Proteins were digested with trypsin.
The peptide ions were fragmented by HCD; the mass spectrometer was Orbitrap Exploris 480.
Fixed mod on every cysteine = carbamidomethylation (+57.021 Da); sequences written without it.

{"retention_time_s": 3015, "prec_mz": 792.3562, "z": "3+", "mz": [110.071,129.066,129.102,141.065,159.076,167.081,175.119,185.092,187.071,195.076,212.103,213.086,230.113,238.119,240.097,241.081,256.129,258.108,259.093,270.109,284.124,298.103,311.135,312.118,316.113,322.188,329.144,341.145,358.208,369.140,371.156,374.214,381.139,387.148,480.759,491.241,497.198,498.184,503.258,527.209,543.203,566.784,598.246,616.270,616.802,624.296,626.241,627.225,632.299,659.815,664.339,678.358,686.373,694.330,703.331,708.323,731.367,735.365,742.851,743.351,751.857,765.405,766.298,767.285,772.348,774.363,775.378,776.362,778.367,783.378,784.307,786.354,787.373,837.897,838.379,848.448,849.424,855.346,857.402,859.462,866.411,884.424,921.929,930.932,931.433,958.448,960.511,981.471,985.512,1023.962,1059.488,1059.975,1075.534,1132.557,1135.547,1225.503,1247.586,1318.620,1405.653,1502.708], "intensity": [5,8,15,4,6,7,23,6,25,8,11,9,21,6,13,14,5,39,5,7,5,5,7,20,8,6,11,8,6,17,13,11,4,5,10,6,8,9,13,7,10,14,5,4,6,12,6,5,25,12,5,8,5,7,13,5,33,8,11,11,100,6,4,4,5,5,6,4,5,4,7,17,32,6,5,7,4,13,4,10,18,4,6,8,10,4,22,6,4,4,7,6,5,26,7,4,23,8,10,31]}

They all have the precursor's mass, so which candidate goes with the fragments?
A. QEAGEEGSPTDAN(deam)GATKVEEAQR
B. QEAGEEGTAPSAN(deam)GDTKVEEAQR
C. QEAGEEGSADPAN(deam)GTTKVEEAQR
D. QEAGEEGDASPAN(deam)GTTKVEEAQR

B, peptide QEAGEEGTAPSAN(deam)GDTKVEEAQR. Tally of matched b and y ions: 15 for A, 27 for B, 15 for C and 15 for D.

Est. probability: 99%
Annotated peaks:
- 175.119: y_1
- 374.214: y_3
- 503.258: y_4
- 632.299: y_5
- 731.367: y_6
- 859.462: y_7
- 960.511: y_8
- 480.759: y_8++
- 1075.534: y_9
- 1132.557: y_10
- 566.784: y_10++
- 1247.586: y_11
- 624.296: y_11++
- 1318.620: y_12
- 659.815: y_12++
- 1405.653: y_13
- 703.331: y_13++
- 1502.708: y_14
- 751.857: y_14++
- 787.373: y_15++
- 837.897: y_16++
- 866.411: y_17++
- 930.932: y_18++
- 1023.962: y_20++
- 1059.488: y_21++
- 258.108: b_2
- 329.144: b_3
- 694.330: y_13-H2O++
- 742.851: y_14-H2O++
- 743.351: y_14-NH3++
- 778.367: y_15-H2O++
- 857.402: y_17-H2O++
- 921.929: y_18-H2O++
- 240.097: b_2-H2O
- 241.081: b_2-NH3
- 311.135: b_3-H2O
- 312.118: b_3-NH3
- 369.140: b_4-NH3
- 497.198: b_5-H2O
- 498.184: b_5-NH3
- 626.241: b_6-H2O
- 627.225: b_6-NH3
- 784.307: b_8-H2O
- 855.346: b_9-H2O
- 1225.503: b_13-H2O
- 230.113: a_2
- 786.354: precursor-H2O+++
- 129.066: internal AG
- 141.065: internal GT-H2O
- 159.076: internal GT
- 167.081: internal PS-H2O
- 185.092: internal PS
- 187.071: internal GE
- 238.119: internal APS-H2O
- 256.129: internal APS
- 259.093: internal EE
- 298.103: internal GEE-H2O
- 316.113: internal GEE
- 371.156: internal PSAN(deam)
- 387.148: internal EAGE
- 543.203: internal PSAN(deam)GD
- 931.433: y_18++ M+1